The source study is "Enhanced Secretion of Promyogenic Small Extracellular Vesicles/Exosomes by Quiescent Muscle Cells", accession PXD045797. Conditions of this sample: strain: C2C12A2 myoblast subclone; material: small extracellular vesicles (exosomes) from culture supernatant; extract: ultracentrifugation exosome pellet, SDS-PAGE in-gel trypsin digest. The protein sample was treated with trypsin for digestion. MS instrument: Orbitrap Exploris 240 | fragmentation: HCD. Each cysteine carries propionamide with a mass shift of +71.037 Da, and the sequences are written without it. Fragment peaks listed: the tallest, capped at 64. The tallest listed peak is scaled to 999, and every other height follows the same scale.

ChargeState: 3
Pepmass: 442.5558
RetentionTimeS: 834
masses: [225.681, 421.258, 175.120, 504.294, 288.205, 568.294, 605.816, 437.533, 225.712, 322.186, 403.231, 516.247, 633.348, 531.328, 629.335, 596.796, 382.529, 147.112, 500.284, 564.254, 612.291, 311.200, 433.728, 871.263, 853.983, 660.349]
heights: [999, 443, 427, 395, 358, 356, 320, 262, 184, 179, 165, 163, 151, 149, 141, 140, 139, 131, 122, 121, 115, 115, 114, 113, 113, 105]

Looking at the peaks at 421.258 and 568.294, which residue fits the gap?
Gap 147.036: methionine (M) with oxidation, residue mass 147.035.

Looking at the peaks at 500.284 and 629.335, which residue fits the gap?
Here the gap is 129.051, a match for glutamate (E) with its residue mass of 129.043.

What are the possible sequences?
VKGTNEEM[Oxidation]VFR, confident, 99%

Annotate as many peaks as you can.
| m/z | ion |
|---|---|
| 175.120 | y1 |
| 322.186 | y2 |
| 421.258 | y3 |
| 568.294 | y4 |
| 500.284 | b5 |
| 629.335 | b6 |
| 504.294 | y4-CH4SO |
| 612.291 | b6-NH3 |

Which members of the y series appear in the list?
y1, y2, y3 and y4.

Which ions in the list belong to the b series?
b5 and b6.

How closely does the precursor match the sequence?
The calculated m/z is 442.5555, so the error is +0.8 ppm.

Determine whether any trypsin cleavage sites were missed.
Missed after K2; count 1.